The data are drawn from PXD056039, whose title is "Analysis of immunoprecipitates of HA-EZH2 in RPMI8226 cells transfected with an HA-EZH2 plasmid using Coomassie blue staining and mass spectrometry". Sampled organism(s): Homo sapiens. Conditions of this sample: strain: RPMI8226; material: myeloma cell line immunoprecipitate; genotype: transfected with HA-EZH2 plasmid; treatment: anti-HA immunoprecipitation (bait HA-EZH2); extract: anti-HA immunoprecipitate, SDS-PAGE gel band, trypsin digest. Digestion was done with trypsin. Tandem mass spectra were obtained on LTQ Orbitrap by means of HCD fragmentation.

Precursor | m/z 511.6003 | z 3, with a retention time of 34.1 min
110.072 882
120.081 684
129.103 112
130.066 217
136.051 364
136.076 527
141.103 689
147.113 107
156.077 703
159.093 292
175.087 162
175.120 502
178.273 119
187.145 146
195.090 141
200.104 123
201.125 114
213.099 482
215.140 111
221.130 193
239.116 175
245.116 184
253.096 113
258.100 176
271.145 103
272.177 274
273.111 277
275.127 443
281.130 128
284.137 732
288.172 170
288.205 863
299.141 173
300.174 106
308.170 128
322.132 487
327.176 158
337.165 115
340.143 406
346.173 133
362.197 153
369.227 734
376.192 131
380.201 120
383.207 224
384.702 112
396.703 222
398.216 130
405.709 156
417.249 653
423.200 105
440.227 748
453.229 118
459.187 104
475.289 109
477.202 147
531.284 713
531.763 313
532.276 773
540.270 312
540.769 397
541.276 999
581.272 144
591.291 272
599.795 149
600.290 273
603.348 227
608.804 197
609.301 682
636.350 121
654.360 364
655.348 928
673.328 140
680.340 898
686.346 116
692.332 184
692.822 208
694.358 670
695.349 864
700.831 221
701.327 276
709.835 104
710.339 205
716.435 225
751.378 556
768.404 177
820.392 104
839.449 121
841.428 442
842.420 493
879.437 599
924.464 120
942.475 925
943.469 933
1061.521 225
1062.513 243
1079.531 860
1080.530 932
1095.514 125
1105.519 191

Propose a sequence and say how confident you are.
AVHN[Deamidated]SVAAQLTGVAGH
Match confidence: very strong, 98%

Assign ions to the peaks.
{"541.276": "y6", "680.340": "b7", "110.072": "Imm-H", "440.227": "y5", "284.137": "y3", "156.077": "y1", "609.301": "b6", "879.437": "b9", "751.378": "b8", "213.099": "y2", "654.360": "y7", "591.291": "b6-H2O", "383.207": "y4", "195.090": "y2-H2O", "673.328": "y14-NH3(2+)", "376.192": "b8(2+)", "308.170": "b3", "636.350": "y7-H2O", "423.200": "b4", "271.145": "y6(2+)"}

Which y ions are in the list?
y1, y2, y3, y4, y5, y6 and y7.

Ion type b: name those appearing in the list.
b3, b4, b6, b7, b8 and b9.

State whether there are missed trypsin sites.
No.